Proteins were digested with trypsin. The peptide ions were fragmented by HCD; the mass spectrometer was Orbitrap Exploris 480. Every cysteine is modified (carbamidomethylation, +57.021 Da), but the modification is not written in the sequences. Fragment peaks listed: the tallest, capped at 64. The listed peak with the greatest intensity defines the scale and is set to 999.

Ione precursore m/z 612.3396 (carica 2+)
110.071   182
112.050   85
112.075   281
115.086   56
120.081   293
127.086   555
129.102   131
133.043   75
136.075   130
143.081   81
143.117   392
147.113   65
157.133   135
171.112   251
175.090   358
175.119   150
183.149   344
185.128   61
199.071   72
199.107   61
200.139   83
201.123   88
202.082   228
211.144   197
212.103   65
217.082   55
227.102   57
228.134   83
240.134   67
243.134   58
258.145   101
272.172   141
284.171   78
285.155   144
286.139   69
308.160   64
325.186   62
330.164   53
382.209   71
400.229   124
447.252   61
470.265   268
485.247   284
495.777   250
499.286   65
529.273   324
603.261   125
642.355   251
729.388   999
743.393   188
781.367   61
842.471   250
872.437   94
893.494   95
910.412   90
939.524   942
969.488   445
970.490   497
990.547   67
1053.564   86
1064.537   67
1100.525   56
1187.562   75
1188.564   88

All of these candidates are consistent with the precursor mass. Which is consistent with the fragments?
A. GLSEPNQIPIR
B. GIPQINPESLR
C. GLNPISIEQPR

(C)
b and y ions that find a matching peak: 4 for A, 3 for B and 13 for C.

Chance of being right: 0.99
Identified fragments: 175.119 y_1 | 272.172 y_2 | 400.229 y_3 | 529.273 y_4 | 642.355 y_5 | 729.388 y_6 | 842.471 y_7 | 939.524 y_8 | 470.265 y_8 2+ | 1053.564 y_9 | 171.112 b_2 | 285.155 b_3 | 382.209 b_4 | 143.117 a_2 | 325.186 int(LNP) | 330.164 int(SIE)
Likely co-fragmented peptide: AMSNIESMPEGFNHLR/3 at m/z 611.62, with 743.393 y_6 | 872.437 y_7 | 969.488 y_8 | 1100.525 y_9 | 1187.562 y_10